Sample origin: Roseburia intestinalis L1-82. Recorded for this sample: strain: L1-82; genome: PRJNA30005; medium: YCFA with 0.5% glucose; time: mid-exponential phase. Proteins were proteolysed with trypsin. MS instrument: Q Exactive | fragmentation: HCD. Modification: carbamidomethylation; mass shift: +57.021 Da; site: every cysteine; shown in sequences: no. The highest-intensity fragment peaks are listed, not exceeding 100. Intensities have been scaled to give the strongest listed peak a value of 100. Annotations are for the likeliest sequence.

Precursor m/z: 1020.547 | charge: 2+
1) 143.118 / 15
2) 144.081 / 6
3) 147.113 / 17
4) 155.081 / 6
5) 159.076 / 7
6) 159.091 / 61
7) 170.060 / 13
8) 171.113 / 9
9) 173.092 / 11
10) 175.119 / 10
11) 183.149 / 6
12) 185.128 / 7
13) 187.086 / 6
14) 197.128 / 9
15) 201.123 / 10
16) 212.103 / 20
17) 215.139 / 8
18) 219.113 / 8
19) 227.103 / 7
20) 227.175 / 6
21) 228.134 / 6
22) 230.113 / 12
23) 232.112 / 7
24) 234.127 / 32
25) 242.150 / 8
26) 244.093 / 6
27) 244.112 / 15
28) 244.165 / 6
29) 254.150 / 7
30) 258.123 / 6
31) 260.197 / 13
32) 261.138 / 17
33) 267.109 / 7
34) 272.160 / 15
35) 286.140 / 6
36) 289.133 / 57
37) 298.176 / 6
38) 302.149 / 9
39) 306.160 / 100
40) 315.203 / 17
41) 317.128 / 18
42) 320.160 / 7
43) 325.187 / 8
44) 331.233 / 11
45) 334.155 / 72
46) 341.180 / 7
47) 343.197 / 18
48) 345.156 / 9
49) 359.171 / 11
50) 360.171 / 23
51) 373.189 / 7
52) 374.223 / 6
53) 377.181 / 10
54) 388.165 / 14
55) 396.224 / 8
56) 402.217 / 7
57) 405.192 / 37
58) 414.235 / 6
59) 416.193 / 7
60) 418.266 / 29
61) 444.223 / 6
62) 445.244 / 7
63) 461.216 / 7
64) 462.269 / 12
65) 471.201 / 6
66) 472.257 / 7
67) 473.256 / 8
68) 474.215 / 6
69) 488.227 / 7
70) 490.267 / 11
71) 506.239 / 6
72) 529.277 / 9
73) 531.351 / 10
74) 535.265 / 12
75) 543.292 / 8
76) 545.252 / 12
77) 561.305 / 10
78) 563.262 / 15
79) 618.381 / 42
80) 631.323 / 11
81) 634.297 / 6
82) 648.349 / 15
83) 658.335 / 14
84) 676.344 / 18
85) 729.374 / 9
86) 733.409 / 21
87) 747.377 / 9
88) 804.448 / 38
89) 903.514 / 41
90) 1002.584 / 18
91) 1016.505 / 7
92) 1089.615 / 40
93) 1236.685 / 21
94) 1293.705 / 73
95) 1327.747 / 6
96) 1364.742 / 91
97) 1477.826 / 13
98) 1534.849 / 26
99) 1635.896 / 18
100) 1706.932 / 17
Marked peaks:
y1: 147.113
y2: 260.197
y3: 331.233
y4: 418.266
y5: 531.351
y6: 618.381
y7: 733.409
y8: 804.448
y9: 903.514
y10: 1002.584
y11: 1089.615
y12: 1236.685
y13: 1293.705
y14: 1364.742
y15: 1477.826
y16: 1534.849
y17: 1635.896
y18: 1706.932
b2: 334.155
b3: 405.192
b4: 506.239
b5: 563.262
b6: 676.344
b7: 747.377
b4-H2O: 488.227
b5-H2O: 545.252
b6-H2O: 658.335
b7-H2O: 729.374
a2: 306.160
a5: 535.265
a6: 648.349
int GI-CO: 143.118
int AT-H2O: 155.081
int TG: 159.076
int GI: 171.113
int AT: 173.092
int IA: 185.128
int SL: 201.123
int ATG-H2O: 212.103
int FA: 219.113
int ATG: 230.113
int GIA: 242.150
int TGI-H2O: 254.150
int TGI: 272.160
int VAD: 286.140
int FAT-H2O: 302.149
int FAT: 320.160
int ATGI: 343.197
int FATG: 377.181
imm(W): 159.091
Top candidate: WFATGIAGFSVVADSLSAIK (confident, 99%)
Mods: none
Chemical formula: C96H146N22O27
Backbone bonds with an ion: 18 of 19
Source protein: Formate acetyltransferase (pflB, C7G8N9)
Position in protein: 530-549
Observed mass: 2039.079 Da